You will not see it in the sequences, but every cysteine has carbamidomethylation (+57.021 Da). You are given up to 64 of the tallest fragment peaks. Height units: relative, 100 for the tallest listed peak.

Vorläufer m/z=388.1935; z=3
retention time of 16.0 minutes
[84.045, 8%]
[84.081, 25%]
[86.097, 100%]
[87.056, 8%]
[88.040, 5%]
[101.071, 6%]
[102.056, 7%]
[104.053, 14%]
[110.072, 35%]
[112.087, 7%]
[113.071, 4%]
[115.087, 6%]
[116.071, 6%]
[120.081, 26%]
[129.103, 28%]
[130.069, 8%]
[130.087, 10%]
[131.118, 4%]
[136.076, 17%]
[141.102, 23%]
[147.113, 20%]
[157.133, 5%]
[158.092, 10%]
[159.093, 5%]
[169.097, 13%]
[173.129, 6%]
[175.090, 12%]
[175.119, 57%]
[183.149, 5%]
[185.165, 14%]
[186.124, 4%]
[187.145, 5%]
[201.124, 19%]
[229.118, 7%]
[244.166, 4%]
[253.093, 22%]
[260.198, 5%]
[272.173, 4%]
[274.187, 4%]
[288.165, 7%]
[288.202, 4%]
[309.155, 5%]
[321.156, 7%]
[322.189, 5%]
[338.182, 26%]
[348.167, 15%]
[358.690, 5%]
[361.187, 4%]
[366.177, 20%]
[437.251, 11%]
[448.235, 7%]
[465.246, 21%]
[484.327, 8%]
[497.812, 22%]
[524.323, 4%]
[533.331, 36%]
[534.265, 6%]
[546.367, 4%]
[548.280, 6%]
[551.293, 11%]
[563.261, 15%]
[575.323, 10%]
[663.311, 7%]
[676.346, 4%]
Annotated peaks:
175.119,y1 +R
338.182,y2 +Y
437.251,y3 +V
551.293,y4 +N
253.093,b2 +HD
366.177,b3 +L
465.246,b4 +V
158.092,y1-NH3
321.156,y2-NH3
534.265,y4-NH3
348.167,b3-H2O
548.280,b5-CH4SO
201.124,DL-CO internal
229.118,DL internal
86.097,imm(L/I)
87.056,imm(N)
88.040,imm(D)
104.053,imm(M)
110.072,imm(H)
112.087,imm(R-NH3)
136.076,imm(Y)
ID: HDLVM[Oxidation]NVYR
Conf.: 99%
Share of listed intensity explained: 50%
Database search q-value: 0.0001
Taxon: Mus musculus

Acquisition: Biological source: Mus musculus. Sample details: strain: GAN-KP gastric cancer cells; material: extracellular vesicles from conditioned medium. Digestion of the proteins employed trypsin. Instrument: Q Exactive.